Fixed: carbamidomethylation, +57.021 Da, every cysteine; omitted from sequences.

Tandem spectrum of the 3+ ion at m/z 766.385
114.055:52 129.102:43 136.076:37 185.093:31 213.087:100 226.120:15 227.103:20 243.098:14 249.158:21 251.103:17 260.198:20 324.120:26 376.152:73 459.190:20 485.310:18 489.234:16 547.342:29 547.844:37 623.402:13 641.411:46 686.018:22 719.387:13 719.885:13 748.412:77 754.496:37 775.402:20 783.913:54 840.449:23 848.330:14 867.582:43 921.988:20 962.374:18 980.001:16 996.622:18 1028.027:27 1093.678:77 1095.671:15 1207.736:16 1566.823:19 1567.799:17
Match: (ac)-AEPDYIEDDNPELIRPQKL (prob. 99%)
Backbone bonds with an ion: 13 of 18; From protein: Protein FAM107B (FAM107B, Q9H098); Position in protein: 2-20; Order taken from the database: P3-D4, D8-N10, P16-Q17, K18-L19
Peak assignments: 114.06 is b(1), 136.08 is immonium Y, 185.09 is internal PD-CO, 213.09 is internal PD, 226.12 is internal PQ, 227.10 is internal EP, 243.10 is b(2), 260.20 is y(2), 376.15 is internal PDY, 485.31 is y(4), 489.23 is internal PDYI, 547.34 is y(9)++, 547.84 is y(9)++ 13C, 641.41 is y(5), 719.39 is y(12)++, 719.89 is y(12)++ 13C, 754.50 is y(6), 775.40 is y(13)-NH3++, 783.91 is y(13)++, 840.45 is y(14)++, 867.58 is y(7), 921.99 is y(15)++, 996.62 is y(8), 1028.03 is y(17)++, 1093.68 is y(9), 1566.82 is y(13)

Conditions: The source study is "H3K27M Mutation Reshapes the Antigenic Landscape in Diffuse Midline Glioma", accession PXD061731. The sample analysed here came from Homo sapiens. No digest: the peptides were measured without adding a protease. Peptides were fragmented with HCD and the spectra were recorded on Orbitrap Exploris 480.